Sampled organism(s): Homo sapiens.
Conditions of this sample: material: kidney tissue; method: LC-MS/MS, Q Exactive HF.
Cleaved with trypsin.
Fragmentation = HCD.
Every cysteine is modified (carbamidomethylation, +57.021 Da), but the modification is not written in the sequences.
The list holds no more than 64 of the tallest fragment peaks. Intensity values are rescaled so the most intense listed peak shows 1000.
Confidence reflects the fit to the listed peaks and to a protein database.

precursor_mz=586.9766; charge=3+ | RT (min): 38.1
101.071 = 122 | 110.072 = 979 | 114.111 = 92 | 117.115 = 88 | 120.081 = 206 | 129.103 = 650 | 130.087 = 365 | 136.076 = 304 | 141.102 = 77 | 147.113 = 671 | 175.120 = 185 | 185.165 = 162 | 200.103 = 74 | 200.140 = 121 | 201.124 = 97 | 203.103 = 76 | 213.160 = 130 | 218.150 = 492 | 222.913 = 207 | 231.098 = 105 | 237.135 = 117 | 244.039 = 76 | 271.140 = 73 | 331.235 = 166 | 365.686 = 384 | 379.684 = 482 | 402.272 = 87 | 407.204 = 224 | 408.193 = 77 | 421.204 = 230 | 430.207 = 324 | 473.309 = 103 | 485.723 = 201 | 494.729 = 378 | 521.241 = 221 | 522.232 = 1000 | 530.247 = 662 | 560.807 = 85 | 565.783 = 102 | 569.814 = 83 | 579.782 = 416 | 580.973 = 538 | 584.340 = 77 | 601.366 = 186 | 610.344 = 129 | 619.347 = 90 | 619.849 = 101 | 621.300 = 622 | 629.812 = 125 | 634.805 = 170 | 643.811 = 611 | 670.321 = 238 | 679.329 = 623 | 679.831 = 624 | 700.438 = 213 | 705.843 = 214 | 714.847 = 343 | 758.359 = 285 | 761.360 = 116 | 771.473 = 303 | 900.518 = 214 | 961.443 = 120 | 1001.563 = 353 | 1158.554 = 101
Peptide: YRSDVHTEAVQAALAK, secure
Elemental formula: C76H123N23O25; Calculated monoisotopic mass: 1757.9060 Da; Precursor error: +1.1 ppm; From protein: Disco-interacting protein 2 homolog C (DIP2C, Q9Y2E4); Observed mass: 1757.908 Da
Ion assignments:
147.113  y1
218.150  y2
331.235  y3
402.272  y4
473.309  y5
601.366  y6
700.438  y7
771.473  y8
900.518  y9
1001.563  y10
569.814  y11++
619.347  y12++
407.204  b3
522.232  b4
621.300  b5
758.359  b6
379.684  b6++
430.207  b7++
494.729  b8++
530.247  b9++
1158.554  b10
579.782  b10++
643.811  b11++
679.329  b12++
714.847  b13++
129.103  y1-H2O
130.087  y1-NH3
200.140  y2-H2O
201.124  y2-NH3
584.340  y6-NH3
560.807  y11-H2O++
610.344  y12-H2O++
421.204  b7-H2O++
485.723  b8-H2O++
521.241  b9-H2O++
634.805  b11-H2O++
670.321  b12-H2O++
705.843  b13-H2O++
580.973  precursor-H2O+++
200.103  internal QA
203.103  internal TE-CO
231.098  internal TE
237.135  internal VH
271.140  internal QAA
101.071  Q immonium
110.072  H immonium
136.076  Y immonium
619.849  y12++ isotope
679.831  b12++ isotope